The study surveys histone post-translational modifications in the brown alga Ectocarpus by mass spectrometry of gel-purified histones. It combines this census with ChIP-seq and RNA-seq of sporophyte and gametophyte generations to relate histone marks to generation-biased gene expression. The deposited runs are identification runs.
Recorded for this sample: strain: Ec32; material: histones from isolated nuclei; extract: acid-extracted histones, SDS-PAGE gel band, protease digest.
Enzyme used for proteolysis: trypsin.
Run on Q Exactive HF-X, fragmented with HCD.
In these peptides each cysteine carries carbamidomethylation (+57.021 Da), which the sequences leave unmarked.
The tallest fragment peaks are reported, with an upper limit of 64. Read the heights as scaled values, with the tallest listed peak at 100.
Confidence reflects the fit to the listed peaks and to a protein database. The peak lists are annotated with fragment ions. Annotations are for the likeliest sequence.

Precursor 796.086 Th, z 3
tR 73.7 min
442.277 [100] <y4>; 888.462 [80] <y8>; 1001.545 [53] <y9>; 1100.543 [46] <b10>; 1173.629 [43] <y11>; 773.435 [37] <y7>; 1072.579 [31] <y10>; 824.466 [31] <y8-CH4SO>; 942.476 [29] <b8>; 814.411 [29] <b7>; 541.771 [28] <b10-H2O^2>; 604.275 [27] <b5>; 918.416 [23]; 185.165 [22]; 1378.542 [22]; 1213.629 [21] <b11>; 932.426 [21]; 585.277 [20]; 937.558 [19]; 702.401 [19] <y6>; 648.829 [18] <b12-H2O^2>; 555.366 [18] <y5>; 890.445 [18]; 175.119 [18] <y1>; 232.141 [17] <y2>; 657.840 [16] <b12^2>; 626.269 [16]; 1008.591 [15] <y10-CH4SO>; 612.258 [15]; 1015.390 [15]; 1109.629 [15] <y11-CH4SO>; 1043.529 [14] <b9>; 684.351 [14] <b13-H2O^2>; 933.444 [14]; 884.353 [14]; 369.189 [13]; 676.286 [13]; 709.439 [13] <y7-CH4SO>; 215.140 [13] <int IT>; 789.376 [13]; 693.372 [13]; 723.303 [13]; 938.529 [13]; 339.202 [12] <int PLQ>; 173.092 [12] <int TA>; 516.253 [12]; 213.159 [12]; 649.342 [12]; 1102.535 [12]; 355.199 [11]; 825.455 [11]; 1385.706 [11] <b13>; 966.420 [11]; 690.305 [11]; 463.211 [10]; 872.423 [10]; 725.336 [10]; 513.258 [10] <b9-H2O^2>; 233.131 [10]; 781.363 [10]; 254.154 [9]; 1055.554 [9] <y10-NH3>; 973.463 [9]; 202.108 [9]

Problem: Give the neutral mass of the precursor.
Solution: Take the m/z, subtract 1.00728, multiply what remains by 3, and you get 2385.236 Da.

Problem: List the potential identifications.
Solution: KSVCEPLQTGITAIDAM[Oxidation]IPIGR
Reliability: 99%

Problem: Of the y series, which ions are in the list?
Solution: y1, y2, y4, y5, y6, y7, y8, y9, y10 and y11.

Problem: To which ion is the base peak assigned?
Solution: m/z 442.277 is assigned as y4, that is, the last 4 residues (PIGR), charge 1+.

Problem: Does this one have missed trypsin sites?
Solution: n = 1; after K1.